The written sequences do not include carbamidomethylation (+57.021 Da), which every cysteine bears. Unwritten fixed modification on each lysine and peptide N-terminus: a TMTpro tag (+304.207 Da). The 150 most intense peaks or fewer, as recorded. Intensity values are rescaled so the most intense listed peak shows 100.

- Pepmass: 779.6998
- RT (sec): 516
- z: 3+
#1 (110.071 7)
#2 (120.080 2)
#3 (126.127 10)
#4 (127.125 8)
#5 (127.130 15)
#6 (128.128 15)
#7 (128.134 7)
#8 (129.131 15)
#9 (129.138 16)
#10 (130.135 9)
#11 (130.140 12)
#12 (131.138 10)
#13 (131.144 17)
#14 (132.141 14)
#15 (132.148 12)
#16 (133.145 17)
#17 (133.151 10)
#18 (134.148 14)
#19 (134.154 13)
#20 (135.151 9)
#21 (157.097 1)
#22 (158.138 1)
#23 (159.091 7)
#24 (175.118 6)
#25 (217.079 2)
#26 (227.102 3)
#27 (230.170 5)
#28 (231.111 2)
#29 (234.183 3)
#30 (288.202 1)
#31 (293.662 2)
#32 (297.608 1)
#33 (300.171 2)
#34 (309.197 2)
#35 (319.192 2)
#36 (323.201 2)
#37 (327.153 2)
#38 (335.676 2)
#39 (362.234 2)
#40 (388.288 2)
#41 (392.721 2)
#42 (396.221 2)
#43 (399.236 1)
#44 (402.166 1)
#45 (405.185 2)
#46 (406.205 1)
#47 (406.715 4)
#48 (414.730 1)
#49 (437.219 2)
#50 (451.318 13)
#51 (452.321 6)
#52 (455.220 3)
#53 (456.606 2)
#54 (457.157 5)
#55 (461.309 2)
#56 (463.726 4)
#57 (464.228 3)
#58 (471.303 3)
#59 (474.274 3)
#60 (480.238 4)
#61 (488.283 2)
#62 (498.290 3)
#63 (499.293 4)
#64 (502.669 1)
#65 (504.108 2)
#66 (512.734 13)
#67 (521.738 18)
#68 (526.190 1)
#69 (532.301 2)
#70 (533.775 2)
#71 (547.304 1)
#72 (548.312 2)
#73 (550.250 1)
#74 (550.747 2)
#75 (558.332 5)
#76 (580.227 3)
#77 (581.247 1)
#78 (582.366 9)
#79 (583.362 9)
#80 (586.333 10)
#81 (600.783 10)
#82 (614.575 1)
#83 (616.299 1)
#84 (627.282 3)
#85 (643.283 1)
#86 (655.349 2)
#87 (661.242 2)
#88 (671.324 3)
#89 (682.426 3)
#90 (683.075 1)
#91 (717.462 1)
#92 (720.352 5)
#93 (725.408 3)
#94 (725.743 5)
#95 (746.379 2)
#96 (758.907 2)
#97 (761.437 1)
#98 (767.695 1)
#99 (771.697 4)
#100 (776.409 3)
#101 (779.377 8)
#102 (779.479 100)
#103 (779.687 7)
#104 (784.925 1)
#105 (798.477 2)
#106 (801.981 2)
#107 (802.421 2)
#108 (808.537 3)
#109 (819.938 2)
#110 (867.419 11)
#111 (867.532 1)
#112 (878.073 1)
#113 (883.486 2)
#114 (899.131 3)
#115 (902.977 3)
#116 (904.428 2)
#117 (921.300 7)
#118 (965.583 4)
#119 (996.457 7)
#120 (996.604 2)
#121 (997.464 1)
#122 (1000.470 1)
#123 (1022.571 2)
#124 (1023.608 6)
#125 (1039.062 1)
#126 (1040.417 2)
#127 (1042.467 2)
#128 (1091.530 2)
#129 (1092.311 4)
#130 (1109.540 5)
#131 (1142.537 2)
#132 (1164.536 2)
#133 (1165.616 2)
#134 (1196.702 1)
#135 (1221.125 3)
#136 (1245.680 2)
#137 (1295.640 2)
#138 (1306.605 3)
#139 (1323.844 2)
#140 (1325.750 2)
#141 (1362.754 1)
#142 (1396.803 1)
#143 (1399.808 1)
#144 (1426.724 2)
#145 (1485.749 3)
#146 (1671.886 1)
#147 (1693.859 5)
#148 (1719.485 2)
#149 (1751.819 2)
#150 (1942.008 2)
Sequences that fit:
  GHSPEDDWIEFSSEEIR (very high, 99%)
Mods: only the fixed ones | Elemental formula: C96[13C]7H150N24[15N]2O36 | Calculated mass: 2336.0882 Da | Error: -4.5 ppm | Backbone bonds with an ion: 11 of 16
Matched peaks: immonium H (110.071) | immonium F (120.080) | reporter (126.127) | reporter (127.125) | reporter (127.130) | reporter (128.128) | reporter (128.134) | reporter (129.131) | reporter (129.138) | reporter (130.135) | reporter (130.140) | reporter (131.138) | reporter (131.144) | reporter (132.141) | reporter (132.148) | reporter (133.145) | reporter (133.151) | reporter (134.148) | reporter (134.154) | reporter (135.151) | immonium W (159.091) | y1 (175.118) | y2 (288.202) | b3++ (293.662) | b1 (362.234) | y3-H2O (399.236) | b5++ (406.715) | b6-H2O++ (455.220) | internal-PEDD (457.157) | a2 (471.303) | b2 (499.293) | b7-H2O++ (512.734) | b7++ (521.738) | a3 (558.332) | b3 (586.333) | y5-NH3 (616.299) | b9++ (671.324) | y6 (720.352) | y7 (867.419) | y8 (996.457) | y8 13C (997.464) | b7 (1042.467) | y9-H2O (1091.530) | y9 (1109.540) | y10 (1295.640)

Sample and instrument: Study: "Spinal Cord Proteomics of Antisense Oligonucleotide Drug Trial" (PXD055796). The specimen is from Homo sapiens. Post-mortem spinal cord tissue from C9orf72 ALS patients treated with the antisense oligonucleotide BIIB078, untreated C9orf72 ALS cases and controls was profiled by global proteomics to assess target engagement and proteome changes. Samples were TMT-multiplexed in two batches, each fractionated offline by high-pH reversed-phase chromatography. Peptides were produced with trypsin as the protease. Instrument: Orbitrap Astral (fragmentation by HCD).